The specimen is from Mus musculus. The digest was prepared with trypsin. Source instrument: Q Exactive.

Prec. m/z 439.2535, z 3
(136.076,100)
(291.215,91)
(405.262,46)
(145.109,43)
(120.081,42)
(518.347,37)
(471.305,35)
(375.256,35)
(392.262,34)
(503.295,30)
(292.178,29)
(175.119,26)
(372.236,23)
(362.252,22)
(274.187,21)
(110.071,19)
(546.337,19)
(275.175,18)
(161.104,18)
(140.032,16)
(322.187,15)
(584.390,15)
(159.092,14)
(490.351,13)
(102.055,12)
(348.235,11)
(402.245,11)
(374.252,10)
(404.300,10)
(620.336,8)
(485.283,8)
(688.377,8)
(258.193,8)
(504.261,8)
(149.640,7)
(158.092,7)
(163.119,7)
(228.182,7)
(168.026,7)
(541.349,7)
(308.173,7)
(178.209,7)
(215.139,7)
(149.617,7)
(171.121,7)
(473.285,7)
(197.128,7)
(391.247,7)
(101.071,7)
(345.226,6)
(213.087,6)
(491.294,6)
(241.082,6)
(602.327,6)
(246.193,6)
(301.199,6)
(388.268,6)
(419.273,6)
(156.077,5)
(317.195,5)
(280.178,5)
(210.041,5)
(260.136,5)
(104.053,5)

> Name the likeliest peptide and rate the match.
[+144.1021]-FLLYDQTK[+144.1021], 95%

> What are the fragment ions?
101.07 (immonium Q); 120.08 (immonium F); 136.08 (immonium Y); 145.11 (whole tag); 274.19 (y1-NH3); 291.22 (y1); 292.18 (b1); 374.25 (y2-H2O); 392.26 (y2); 405.26 (b2); 490.35 (a3); 503.30 (y3-NH3); 518.35 (b3)